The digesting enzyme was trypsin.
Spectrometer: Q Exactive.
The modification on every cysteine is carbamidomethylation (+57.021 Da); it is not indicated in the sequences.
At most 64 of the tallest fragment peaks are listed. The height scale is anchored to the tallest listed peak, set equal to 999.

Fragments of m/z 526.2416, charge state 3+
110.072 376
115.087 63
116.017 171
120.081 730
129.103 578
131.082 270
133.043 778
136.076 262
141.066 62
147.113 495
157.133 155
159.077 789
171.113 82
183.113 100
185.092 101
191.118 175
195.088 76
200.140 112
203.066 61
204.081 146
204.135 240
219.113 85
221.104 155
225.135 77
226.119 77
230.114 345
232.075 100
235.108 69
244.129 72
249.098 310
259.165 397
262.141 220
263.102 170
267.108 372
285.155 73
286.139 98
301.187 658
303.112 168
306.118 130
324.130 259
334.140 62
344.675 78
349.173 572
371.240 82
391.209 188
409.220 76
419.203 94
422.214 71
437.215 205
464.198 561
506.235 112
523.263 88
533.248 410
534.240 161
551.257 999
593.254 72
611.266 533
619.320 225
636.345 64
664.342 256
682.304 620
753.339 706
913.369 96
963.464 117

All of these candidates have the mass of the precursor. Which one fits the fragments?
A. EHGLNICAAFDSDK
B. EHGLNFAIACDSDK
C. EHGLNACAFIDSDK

Answer: A, EHGLNICAAFDSDK. Matched b and y fragment ions: 14 for A, 9 for B and 9 for C.

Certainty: 99%
Labelled peaks: 551.257 -> b5; 133.043 -> imm. C(cam); 120.081 -> imm. F; 753.339 -> y7; 682.304 -> y6; 129.103 -> y1-H2O; 349.173 -> y3; 464.198 -> y4; 611.266 -> y5; 147.113 -> y1; 533.248 -> b5-H2O; 110.072 -> imm. H; 267.108 -> b2; 249.098 -> b2-H2O; 324.130 -> b3; 664.342 -> b6; 262.141 -> y2; 437.215 -> b4; 263.102 -> FD internal; 303.112 -> CAA internal; 204.081 -> CA-CO internal; 306.118 -> b3-H2O; 232.075 -> CA internal; 913.369 -> y8; 419.203 -> b4-H2O; 523.263 -> a5; 219.113 -> b4++; 171.113 -> GL internal; 409.220 -> a4; 195.088 -> HG internal; 285.155 -> GLN internal; 244.129 -> y2-H2O; 593.254 -> y5-H2O; 422.214 -> HGLN internal; 235.108 -> FD-CO internal; 636.345 -> a6; 334.140 -> AFD internal; 203.066 -> DS internal